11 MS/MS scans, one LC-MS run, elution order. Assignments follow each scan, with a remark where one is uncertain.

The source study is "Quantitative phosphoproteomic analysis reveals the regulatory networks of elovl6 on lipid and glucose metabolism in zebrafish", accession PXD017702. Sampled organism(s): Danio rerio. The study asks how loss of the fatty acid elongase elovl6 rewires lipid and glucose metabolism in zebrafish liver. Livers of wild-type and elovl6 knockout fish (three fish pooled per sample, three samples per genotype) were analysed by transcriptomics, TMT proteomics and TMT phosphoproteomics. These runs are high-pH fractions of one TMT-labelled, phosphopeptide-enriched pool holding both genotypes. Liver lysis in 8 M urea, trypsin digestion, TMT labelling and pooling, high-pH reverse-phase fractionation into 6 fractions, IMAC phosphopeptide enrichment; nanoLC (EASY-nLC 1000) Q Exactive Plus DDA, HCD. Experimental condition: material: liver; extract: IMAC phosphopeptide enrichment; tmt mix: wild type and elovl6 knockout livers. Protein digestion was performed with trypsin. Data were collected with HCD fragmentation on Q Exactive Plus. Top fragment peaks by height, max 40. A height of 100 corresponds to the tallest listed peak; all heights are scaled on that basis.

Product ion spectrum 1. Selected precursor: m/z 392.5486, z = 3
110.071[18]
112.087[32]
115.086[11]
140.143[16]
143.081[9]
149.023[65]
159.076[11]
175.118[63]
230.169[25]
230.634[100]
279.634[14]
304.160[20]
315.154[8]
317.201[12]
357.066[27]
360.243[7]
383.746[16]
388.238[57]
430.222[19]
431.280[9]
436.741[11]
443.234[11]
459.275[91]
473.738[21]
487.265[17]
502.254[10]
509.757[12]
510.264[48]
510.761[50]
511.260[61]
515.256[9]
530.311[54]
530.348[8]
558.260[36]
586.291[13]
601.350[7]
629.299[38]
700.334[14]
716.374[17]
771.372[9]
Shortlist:
1. (tmt)-SAAAADRER: 0.99
Precursor mass error: -1.5 ppm
Bond coverage: 8 of 8
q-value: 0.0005
Taxon: Danio rerio
Assignments:
y3++: 230.63
b3: 459.28
y1: 175.12
b2: 388.24
b4: 530.31
y5-NH3: 629.30
y4-NH3: 558.26
Imm-R-NH3: 112.09
whole tag: 230.17
y2: 304.16
y8++: 430.22
b6: 716.37
y6-NH3: 700.33
y4-NH3++: 279.63
b1: 317.20
AA-CO internal: 115.09
y3-NH3: 443.23
b7++: 436.74
y7-NH3: 771.37
a3: 431.28
AA internal: 143.08
y5-NH3++: 315.15
b5: 601.35
a2: 360.24

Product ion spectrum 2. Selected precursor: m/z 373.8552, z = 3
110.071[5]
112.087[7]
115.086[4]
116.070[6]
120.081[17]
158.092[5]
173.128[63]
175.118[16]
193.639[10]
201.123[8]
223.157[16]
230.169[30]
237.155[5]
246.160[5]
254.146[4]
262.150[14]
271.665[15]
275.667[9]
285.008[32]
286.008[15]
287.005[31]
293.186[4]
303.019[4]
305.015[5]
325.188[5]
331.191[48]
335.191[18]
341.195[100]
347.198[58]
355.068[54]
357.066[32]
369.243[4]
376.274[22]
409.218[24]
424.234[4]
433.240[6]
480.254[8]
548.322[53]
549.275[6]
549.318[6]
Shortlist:
1. (tmt)-RSS(ph)AFSR: 0.90
2. (tmt)-RS(ph)SAFSR: 0.05
Precursor mass error: +0.1 ppm
Bond coverage: 6 of 6
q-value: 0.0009
Taxon: Danio rerio
Assignments for the first candidate:
parent-H3PO4+++: 341.20
whole tag: 230.17
y3: 409.22
Imm-F: 120.08
y1: 175.12
b3-H3PO4++: 271.67
y2: 262.15
b1++: 193.64
y4: 480.25
Imm-R-NH3: 112.09
y5-H3PO4: 549.28
y1-NH3: 158.09
b2++: 237.16
b6-H3PO4++: 424.23

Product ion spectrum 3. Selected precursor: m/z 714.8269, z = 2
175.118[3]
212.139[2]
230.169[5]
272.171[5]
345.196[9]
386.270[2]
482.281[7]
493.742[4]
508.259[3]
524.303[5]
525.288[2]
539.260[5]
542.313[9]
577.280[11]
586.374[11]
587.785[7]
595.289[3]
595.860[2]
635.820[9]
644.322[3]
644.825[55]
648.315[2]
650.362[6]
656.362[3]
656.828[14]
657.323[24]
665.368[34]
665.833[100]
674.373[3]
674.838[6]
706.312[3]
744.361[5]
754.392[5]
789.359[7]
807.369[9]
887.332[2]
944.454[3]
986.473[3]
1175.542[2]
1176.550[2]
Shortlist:
1. (tmt)-DYS(ph)PDNRPR: 0.99
Precursor mass error: -0.4 ppm
Bond coverage: 6 of 8
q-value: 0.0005
Taxon: Danio rerio
Assignments:
parent-H3PO4++: 665.83
b3-H3PO4: 577.28
y4: 542.31
b1: 345.20
b5-H3PO4: 789.36
y4-H2O: 524.30
y2: 272.17
y6: 754.39
whole tag: 230.17
y8-H3PO4++: 493.74
b2: 508.26
y1: 175.12
parent-NH3++: 706.31
y8-H3PO4: 986.47
y4-NH3: 525.29
b5: 887.33

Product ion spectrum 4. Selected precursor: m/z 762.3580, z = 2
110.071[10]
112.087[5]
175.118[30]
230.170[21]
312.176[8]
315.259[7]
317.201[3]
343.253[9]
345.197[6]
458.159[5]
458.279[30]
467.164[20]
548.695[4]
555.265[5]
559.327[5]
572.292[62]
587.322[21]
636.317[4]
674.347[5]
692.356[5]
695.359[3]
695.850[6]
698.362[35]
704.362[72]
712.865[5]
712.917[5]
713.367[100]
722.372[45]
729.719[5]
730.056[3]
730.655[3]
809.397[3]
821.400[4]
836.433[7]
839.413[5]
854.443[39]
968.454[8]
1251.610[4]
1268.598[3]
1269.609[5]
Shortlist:
1. (tmt)-IDEPST(ph)PYHR: 0.70
2. (tmt)-IDEPS(ph)TPYHR: 0.25
Taxon: Danio rerio
Assignments for the first candidate:
parent-H3PO4++: 713.37
y4: 572.29
b6-H3PO4: 854.44
y1: 175.12
b2: 458.28
b3: 587.32
whole tag: 230.17
Imm-H: 110.07
b1: 343.25
y8-H3PO4: 968.45
y2: 312.18
a1: 315.26
a3: 559.33
Imm-R-NH3: 112.09
y7-H3PO4: 839.41
y4-NH3: 555.27
b9-H3PO4: 1251.61

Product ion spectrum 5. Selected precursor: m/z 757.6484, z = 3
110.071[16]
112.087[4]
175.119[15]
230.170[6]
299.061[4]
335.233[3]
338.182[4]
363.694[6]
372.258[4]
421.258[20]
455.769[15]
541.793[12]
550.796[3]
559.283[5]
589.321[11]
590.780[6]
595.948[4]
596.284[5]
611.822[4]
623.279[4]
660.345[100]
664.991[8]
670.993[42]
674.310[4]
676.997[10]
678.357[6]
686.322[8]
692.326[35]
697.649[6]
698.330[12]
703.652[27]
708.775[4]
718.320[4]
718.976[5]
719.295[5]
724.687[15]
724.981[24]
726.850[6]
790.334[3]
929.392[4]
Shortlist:
1. (tmt)-ALVRGDS(ph)GDGT(ph)DDEM(ox)TAR: 0.90
Precursor mass error: +4.7 ppm
Bond coverage: 5 of 17
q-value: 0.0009
Taxon: Danio rerio
Assignments:
parent-H3PO4+++: 724.98
b6++: 421.26
y1: 175.12
b7-H3PO4++: 455.77
b9-H3PO4++: 541.79
whole tag: 230.17
b9++: 590.78
y5-CH4SO: 559.28
y5: 623.28
y6-CH4SO: 674.31
b12-H3PO4++: 718.32
Imm-R-NH3: 112.09
b4++: 335.23

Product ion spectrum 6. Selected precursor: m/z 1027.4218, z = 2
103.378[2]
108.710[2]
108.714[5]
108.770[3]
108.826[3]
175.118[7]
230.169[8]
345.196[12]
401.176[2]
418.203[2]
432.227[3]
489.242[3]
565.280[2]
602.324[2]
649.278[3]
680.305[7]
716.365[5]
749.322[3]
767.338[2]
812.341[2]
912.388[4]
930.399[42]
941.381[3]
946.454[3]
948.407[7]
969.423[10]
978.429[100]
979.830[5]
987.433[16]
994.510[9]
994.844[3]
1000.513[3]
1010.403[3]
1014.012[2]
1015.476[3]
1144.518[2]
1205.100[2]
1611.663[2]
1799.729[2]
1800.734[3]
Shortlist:
1. (tmt)-DSGC(cam)YES(ph)TENLANER: 0.98
Precursor mass error: -0.4 ppm
Bond coverage: 10 of 14
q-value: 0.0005
Taxon: Danio rerio
Assignments:
parent-H3PO4++: 978.43
b1: 345.20
whole tag: 230.17
y1: 175.12
y6: 716.37
b6: 941.38
b4: 649.28
b7-H3PO4: 1010.40
y9-H3PO4: 1015.48
y8: 946.45
b2: 432.23
y14-H3PO4: 1611.66
y10-H3PO4: 1144.52
b5: 812.34
y3-NH3: 401.18
y3: 418.20
y5: 602.32

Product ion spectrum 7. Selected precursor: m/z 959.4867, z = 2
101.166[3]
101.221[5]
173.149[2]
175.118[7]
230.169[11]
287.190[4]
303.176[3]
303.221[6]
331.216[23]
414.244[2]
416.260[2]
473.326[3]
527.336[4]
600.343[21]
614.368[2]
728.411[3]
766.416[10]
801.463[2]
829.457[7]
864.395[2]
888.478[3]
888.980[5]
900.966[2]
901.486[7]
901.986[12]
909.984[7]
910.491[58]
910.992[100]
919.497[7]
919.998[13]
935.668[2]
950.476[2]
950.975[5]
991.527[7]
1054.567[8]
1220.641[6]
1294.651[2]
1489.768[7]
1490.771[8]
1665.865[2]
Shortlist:
1. (tmt)-TPVSNTPQPS(ph)PSLQR: 0.99
Precursor mass error: +1.5 ppm
Bond coverage: 10 of 14
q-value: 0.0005
Taxon: Danio rerio
Assignments:
parent-H3PO4++ isotope: 910.99
parent-H3PO4++: 910.49
b1: 331.22
y5: 600.34
whole tag: 230.17
y7-H3PO4: 766.42
y14-H3PO4 isotope: 1490.77
b8: 1054.57
y1: 175.12
b6: 829.46
y9-H3PO4: 991.53
y14-H3PO4: 1489.77
a1: 303.22
b10-H3PO4: 1220.64
parent-NH3++: 950.98
b3: 527.34
y2: 303.18
b5: 728.41
y7: 864.40
parent-H2O++: 950.48
b4: 614.37
y3: 416.26
a6: 801.46

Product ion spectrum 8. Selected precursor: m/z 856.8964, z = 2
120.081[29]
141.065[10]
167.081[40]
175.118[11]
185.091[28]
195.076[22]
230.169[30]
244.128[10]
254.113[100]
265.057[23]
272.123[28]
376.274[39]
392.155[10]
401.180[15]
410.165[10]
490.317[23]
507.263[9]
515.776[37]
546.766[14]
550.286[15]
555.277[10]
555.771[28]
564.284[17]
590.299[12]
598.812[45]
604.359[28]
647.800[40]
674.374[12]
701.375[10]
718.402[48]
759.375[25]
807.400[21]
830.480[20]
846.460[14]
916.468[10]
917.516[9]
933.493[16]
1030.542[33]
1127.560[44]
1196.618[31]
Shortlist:
1. (ac)-AASFPS(ph)PSQNNNK(tmt): 0.99
Precursor mass error: +0.7 ppm
Bond coverage: 10 of 12
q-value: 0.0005
Taxon: Danio rerio
Assignments:
b3-H2O: 254.11
y4: 718.40
y9-H3PO4++: 598.81
b2-H2O: 167.08
y9++: 647.80
y1: 376.27
y7++: 515.78
y7: 1030.54
y9-H3PO4: 1196.62
whole tag: 230.17
Imm-F: 120.08
b2: 185.09
b3: 272.12
y3: 604.36
PS(ph) internal: 265.06
y2: 490.32
y6: 933.49
b4-H2O: 401.18
y8-H3PO4++: 550.29
y5: 846.46
a3: 244.13
y4-NH3: 701.38
y6-NH3: 916.47
y7-NH3++: 507.26

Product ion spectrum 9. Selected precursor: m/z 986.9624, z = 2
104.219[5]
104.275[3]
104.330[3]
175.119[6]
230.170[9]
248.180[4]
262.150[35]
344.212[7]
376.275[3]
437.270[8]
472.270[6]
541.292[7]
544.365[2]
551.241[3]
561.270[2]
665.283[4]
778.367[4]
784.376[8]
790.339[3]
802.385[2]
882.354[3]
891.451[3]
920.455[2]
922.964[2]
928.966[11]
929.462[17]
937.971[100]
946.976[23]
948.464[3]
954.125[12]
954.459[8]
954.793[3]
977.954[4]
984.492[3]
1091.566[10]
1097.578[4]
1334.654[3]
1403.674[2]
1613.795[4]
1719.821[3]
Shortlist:
1. (tmt)-NQS(ph)QDSLLLNSSDSR: 0.99
Precursor mass error: +0.0 ppm
Bond coverage: 10 of 14
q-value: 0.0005
Taxon: Danio rerio
Assignments:
parent-H3PO4++: 937.97
y2: 262.15
y10: 1091.57
whole tag: 230.17
b5-H3PO4: 784.38
b1: 344.21
b3-H3PO4: 541.29
y1: 175.12
b2: 472.27
b13-H3PO4: 1613.80
y6: 665.28
y7: 778.37
parent-H2O++: 977.95
b8-H3PO4: 1097.58
y8: 891.45
b5: 882.35
b7-H3PO4: 984.49
y12: 1334.65
y5: 551.24
y13-H3PO4: 1403.67

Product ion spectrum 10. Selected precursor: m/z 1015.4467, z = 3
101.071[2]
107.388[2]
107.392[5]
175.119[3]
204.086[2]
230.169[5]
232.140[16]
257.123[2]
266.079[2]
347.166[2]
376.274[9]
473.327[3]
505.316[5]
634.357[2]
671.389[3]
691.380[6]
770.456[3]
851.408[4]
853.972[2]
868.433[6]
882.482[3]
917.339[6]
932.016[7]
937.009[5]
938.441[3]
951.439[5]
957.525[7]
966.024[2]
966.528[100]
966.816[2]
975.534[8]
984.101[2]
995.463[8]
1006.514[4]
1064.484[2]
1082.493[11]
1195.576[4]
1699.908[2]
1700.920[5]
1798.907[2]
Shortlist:
1. (tmt)-ASTS(ph)LVGS(ph)EEGDAQQLSGSC(cam)GEEK(tmt): 0.40
2. (tmt)-AS(ph)TSLVGS(ph)EEGDAQQLSGSC(cam)GEEK(tmt): 0.30
3. (tmt)-AST(ph)SLVGS(ph)EEGDAQQLSGSC(cam)GEEK(tmt): 0.15
Taxon: Danio rerio
Assignments for the first candidate:
y8: 1082.49
y1: 376.27
y7: 995.46
b6: 868.43
y4: 691.38
whole tag: 230.17
y2: 505.32
y9: 1195.58
y5: 851.41
y6: 938.44
b6-H3PO4: 770.46
b5-H3PO4: 671.39
Imm-Q: 101.07
y8-H2O: 1064.48
y3: 634.36

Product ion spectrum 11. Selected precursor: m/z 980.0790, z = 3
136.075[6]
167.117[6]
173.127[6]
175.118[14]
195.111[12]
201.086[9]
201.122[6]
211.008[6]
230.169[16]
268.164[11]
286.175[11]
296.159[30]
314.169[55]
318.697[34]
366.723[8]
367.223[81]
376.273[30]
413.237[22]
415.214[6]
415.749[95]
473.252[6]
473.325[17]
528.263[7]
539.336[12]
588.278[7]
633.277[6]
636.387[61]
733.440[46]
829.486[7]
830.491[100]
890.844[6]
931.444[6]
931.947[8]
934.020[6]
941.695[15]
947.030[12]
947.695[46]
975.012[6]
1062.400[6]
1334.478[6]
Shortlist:
1. (ac)-ASLVDYEDSDSEQDC(cam)GS(ph)GAPPPYK(tmt): 0.55
2. (ac)-ASLVDYEDS(ph)DSEQDC(cam)GSGAPPPYK(tmt): 0.15
3. (ac)-ASLVDYEDSDS(ph)EQDC(cam)GSGAPPPYK(tmt): 0.15
Taxon: Danio rerio
Assignments for the first candidate:
y5: 830.49
y5++: 415.75
y4++: 367.22
y3: 636.39
b3: 314.17
y4: 733.44
y3++: 318.70
b3-H2O: 296.16
y1: 376.27
b4: 413.24
whole tag: 230.17
y2: 539.34
PP internal: 195.11
a3: 286.18
b2: 201.09
b5: 528.26
SLVD internal: 415.21
PP-CO internal: 167.12
SL internal: 201.12
SL-CO internal: 173.13
Imm-Y: 136.08